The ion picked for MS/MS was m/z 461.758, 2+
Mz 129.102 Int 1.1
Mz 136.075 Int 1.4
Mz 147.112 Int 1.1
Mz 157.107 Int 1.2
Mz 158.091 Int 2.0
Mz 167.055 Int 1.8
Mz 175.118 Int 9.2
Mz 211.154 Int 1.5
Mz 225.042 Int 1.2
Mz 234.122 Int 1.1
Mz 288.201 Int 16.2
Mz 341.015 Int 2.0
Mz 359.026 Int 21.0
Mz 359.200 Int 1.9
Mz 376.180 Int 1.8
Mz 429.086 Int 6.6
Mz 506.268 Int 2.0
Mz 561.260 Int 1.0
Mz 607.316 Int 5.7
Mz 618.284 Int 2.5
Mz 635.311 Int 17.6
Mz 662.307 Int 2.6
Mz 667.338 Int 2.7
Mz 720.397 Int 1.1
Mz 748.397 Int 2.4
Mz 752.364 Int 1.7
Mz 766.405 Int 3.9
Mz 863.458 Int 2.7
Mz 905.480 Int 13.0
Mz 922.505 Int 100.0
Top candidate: RVYSEIR (prob. 99%)
Modifications: none
Formula: C40H67N13O12
Monoisotopic mass: 921.5032 Da
Backbone bonds with an ion: 5 of 6
From protein: AT4g30010/F6G3_40 (At4g30010, Q9SZV4)
Protein positions: 5-11
Species: Arabidopsis thaliana
Observed mass: 921.501 Da
Peak labels: 175.118 = y1+, 288.201 = y2+, 667.338 = y5+, 766.405 = y6+, 506.268 = b4+, 635.311 = b5+, 748.397 = b6+, 157.107 = y1-H2O+, 158.091 = y1-NH3+, 618.284 = b5-NH3+, 607.316 = a5+, 720.397 = a6+, 922.505 = p+, 136.075 = immonium Y

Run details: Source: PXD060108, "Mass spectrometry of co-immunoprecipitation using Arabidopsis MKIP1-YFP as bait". Sample from Arabidopsis thaliana. Experimental condition: strain: Col-0; extract: anti-YFP co-immunoprecipitate. Proteins were subjected to digestion with trypsin. The experiment used Q Exactive as its mass spectrometer. Charge deconvolution was applied to those fragments whose charge was readable.